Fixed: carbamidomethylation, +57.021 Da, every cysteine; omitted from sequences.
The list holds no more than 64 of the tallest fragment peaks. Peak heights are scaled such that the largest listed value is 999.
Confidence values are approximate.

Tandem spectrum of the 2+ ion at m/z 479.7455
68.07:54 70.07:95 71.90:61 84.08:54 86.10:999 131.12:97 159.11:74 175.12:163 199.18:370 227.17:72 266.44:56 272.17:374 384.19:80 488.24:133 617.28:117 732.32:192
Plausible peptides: {"ILDESPER": "99%"}
Chemical formula: C40H67N11O16
Mass error: -0.3 ppm
Bond coverage: 4 of 7
Taxon: Streptococcus pneumoniae
Assigned peaks:
| m/z | ion |
|---|---|
| 70.07 | imm P |
| 86.10 | imm L/I |
| 175.12 | y1 |
| 199.18 | a2 |
| 227.17 | b2 |
| 384.19 | y3-NH3 |
| 488.24 | y4 |
| 617.28 | y5 |
| 732.32 | y6 |

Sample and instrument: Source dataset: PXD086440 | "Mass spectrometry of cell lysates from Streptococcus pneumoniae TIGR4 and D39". Species in the dataset: Streptococcus pneumoniae TIGR4 and Streptococcus pneumoniae D39. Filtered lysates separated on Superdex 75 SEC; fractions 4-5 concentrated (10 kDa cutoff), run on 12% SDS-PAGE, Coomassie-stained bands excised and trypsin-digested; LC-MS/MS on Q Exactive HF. The sample: strain: D39; genotype: wild type; material: cell lysate; extract: size-exclusion fractions 4-5, >10 kDa, SDS-PAGE band. Proteins were proteolysed with trypsin. Data were collected on Q Exactive HF.